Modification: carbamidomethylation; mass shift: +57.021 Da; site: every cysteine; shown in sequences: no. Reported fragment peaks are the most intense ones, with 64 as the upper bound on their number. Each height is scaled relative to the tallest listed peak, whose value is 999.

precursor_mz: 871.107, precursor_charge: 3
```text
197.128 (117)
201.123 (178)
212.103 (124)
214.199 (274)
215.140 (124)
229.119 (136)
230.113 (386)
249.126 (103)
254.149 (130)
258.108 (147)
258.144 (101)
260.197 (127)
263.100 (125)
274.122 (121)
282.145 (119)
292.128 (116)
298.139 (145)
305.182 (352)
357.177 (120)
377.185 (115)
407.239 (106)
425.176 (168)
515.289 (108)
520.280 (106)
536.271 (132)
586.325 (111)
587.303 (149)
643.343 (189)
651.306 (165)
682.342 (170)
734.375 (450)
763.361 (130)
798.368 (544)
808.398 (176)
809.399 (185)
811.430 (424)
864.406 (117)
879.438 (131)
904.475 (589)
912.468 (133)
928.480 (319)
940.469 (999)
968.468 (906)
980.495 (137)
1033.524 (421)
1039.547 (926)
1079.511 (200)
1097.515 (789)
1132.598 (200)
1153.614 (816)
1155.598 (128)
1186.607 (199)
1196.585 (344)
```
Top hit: KVSAEAGPAEVFTQVEGIFDEM[+15.9949]LK, 99%
Formula: C116H183N27O39S; Theoretical neutral mass: 2610.2887 Da; Share of listed intensity explained: 69%; Bond coverage: 15 of 23; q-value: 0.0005; Protein's organism: Dreissena polymorpha
Peak assignments:
internal EV-CO	201.123
internal TQ-H2O	212.103
internal EV	229.119
internal TQ	230.113
internal EAG	258.108
b5++	258.144
y2+	260.197
internal FD	263.100
internal PAE	298.139
internal QVE	357.177
internal FTQ	377.185
y3+	407.239
b5+	515.289
b11++	520.280
y4+	536.271
b6+	586.325
y5-CH4SO+	587.303
b7+	643.343
y5+	651.306
y6-CH4SO+	734.375
y6+	798.368
b9+	811.430
y8-CH4SO+	904.475
b10+	940.469
y8+	968.468
y9-CH4SO+	1033.524
b11+	1039.547
y9-H2O+	1079.511
y9+	1097.515
b12+	1186.607
y10+	1196.585

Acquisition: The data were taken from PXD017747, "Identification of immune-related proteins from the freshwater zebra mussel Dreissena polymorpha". The sample derives from Dreissena polymorpha. Enzymatic digestion was performed using trypsin. Mass spectrometer used: Q Exactive HF.